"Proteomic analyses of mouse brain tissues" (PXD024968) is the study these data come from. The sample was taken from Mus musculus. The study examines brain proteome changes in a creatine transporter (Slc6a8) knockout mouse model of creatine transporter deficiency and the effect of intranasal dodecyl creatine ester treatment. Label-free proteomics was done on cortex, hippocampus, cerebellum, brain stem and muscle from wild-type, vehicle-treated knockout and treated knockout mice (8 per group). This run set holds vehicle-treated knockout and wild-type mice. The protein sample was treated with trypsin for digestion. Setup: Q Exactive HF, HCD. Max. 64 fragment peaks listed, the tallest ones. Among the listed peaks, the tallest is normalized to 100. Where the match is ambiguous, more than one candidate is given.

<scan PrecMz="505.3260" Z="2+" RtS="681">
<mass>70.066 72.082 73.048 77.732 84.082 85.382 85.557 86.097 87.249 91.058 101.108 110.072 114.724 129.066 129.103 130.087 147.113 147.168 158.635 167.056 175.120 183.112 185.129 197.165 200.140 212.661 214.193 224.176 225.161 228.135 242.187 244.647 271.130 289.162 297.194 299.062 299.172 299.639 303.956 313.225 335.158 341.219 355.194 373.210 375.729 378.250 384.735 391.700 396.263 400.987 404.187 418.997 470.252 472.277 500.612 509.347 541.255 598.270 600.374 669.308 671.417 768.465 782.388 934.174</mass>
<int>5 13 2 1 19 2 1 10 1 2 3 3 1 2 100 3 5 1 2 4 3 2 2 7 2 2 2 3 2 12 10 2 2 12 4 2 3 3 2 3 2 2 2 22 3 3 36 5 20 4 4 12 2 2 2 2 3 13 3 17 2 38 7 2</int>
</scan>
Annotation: 147.11 -> y1 +K, 373.21 -> y3 +PE, 472.28 -> y4 +V, 600.37 -> y5 +K, 671.42 -> y6 +A, 768.47 -> y7 +P, 384.74 -> y7 2+, 242.19 -> b2 +KI, 129.10 -> y1-H2O, 130.09 -> y1-NH3, 375.73 -> y7-H2O 2+, 224.18 -> b2-H2O, 225.16 -> b2-NH3, 101.11 -> a1, 214.19 -> a2, 297.19 -> int PAK, 396.26 -> int PAKV, 70.07 -> imm. P, 72.08 -> imm. V, 84.08 -> imm. K-NH3, 86.10 -> imm. L/I
Best hit: KIPAKVPEK
Reliability: confident
PTMs: none
Elemental formula: C47H84N12O12
Calculated mass: 1008.6332 Da
Precursor error: +4.2 ppm
Share of listed intensity explained: 66%
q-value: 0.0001
Source protein: Titin (Ttn, A2ASS6)
Protein positions: 10051-10059
Organism: Mus musculus